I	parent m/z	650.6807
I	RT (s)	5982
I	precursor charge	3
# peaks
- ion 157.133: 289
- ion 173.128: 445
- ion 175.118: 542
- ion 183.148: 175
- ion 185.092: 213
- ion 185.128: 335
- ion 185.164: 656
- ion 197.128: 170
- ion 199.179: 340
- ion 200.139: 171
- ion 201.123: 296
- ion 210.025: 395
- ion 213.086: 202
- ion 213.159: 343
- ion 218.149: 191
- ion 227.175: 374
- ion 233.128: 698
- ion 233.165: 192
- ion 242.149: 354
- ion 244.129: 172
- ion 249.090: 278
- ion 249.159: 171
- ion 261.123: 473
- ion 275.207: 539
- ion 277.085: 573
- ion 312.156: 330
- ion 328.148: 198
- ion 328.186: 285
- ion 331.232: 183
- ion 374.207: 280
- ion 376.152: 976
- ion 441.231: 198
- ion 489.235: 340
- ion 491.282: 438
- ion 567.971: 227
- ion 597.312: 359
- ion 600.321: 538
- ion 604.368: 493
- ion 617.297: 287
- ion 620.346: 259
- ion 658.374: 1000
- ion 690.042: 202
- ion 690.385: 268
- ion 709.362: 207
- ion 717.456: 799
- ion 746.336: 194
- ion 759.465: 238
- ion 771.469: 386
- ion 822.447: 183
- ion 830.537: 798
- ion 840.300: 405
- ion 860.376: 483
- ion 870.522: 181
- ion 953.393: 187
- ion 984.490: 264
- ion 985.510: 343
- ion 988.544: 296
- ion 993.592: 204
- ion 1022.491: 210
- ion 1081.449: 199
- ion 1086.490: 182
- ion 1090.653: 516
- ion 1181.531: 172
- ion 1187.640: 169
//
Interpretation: M(+15.99)EVLQENPYILITDKK
Conf.: 99%
Competing matches: none
Elemental formula: C87H144N20O28S
Error: +1.2 ppm
Cleavages seen: 12 of 15
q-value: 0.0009
Stretches of unproven order: M1-E2, T13-D14
Fragment matches: 658.37 y11-H2O^2+, 376.15 b3, 717.46 y6, 830.54 y7, 277.09 b2, 275.21 y2, 1090.65 y9, 604.37 y5, 860.38 b7, 491.28 y4, 489.24 b4, 312.16 b3-CH4SO, 617.30 b5, 374.21 int. PYI, 249.09 a2, 993.59 y8, 213.09 b2-CH4SO, 746.34 b6

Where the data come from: Protein cleavage by trypsin. The mass spectrometer was Q Exactive.